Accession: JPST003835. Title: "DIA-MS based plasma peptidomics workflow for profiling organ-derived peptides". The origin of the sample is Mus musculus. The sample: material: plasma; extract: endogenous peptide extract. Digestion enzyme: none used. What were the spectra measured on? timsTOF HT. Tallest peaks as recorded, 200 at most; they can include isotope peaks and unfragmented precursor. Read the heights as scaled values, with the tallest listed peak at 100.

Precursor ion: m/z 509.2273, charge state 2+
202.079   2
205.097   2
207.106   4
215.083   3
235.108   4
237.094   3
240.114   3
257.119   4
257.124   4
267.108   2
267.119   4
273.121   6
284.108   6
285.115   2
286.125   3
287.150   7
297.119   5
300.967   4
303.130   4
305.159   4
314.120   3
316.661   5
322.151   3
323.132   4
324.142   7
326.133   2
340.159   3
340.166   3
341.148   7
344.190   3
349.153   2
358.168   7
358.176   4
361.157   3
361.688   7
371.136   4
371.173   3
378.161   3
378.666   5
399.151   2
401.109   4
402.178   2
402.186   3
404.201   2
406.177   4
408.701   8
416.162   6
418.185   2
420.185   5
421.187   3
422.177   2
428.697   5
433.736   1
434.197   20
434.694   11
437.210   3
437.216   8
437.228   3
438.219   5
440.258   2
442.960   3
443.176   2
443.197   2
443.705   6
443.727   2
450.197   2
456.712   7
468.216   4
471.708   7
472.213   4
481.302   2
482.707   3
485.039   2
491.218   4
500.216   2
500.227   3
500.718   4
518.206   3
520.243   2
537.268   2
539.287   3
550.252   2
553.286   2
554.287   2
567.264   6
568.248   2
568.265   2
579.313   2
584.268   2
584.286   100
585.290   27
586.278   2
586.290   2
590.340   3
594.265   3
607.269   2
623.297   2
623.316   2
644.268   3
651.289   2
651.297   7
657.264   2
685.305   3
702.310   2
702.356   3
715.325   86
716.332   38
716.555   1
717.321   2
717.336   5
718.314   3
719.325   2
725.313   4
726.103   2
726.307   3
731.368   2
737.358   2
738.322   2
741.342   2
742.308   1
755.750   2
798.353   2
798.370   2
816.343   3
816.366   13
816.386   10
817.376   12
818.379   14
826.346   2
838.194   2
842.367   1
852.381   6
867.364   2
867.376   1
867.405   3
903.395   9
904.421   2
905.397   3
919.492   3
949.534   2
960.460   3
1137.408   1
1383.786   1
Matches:
1. GGSTMFRDF (99%)
Elemental formula: C44H64N12O14S; Calculated mass: 1016.4386 Da; Intensity explained: 48%; Bonds covered: 6 of 8
Labelled peaks: b3 202.079; b4-H2O 285.115; b4 303.130; y5(2+) 358.168; b5-H2O 416.162; y3-NH3 420.185; y3-NH3 M+1 421.187; y3 437.216; y7-H2O(2+) 443.197; y8-H2O(2+) 471.708; y8-H2O(2+) M+1 472.213; p-H2O(2+) 500.216; p-NH3(2+) 500.718; y4-NH3 567.264; y4-NH3 M+1 568.265; y4 584.286; y4 M+1 585.290; y4 M+2 586.290; y5 715.325; y5 M+1 716.332; y5 M+2 717.336; y6-H2O 798.353; y6 816.366; y6 M+1 817.376; b8 852.381; y7 903.395